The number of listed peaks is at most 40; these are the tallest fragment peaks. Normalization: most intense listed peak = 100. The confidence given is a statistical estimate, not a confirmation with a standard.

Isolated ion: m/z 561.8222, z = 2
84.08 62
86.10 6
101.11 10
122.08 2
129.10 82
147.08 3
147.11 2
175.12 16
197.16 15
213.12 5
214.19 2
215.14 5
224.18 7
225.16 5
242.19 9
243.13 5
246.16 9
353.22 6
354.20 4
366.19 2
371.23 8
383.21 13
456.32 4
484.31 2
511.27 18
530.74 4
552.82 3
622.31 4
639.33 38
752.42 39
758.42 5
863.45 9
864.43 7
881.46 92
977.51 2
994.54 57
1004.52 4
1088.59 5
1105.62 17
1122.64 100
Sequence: KLEIQQHAR (confidence 99%)
Modifications: none; Calculated mass: 1121.6305 Da; Intensity explained: 79%; Backbone bonds with an ion: 8 of 8; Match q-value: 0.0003; From protein: Large ribosomal subunit protein eL43A (RPL43A, P0CX25); Position in protein: 28-36; Species: Saccharomyces cerevisiae; Precursor neutral mass: 1121.630 Da; Residues whose order the peaks leave open: none
Explained peaks:
parent 1122.64
y7 881.46
Imm-K-NH3 84.08
y8 994.54
y6 752.42
y5 639.33
y4 511.27
y1 175.12
y3 383.21
a1 101.11
y7-H2O 863.45
y2 246.16
b2 242.19
b3 371.23
b2-H2O 224.18
y7-NH3 864.43
Imm-L/I 86.10
b3-H2O 353.22
int. LE 243.13
b2-NH3 225.16
int. LE-CO 215.14
y5-NH3 622.31
b3-NH3 354.20
a4 456.32
parent-H2O^2 552.82
y8-NH3 977.51
a2 214.19
y3-NH3 366.19
b4 484.31

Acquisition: The study's record names Chlamydomonas reinhardtii and Saccharomyces cerevisiae. Recorded for this sample: material: cell lysate; medium: full medium with 2% glucose; extract: GFP-Trap co-immunoprecipitation, on-bead tryptic digest. Proteins were digested with trypsin. MS used: Q Exactive HF. Fragments with a clear isotope pattern were recalculated as singly charged ions.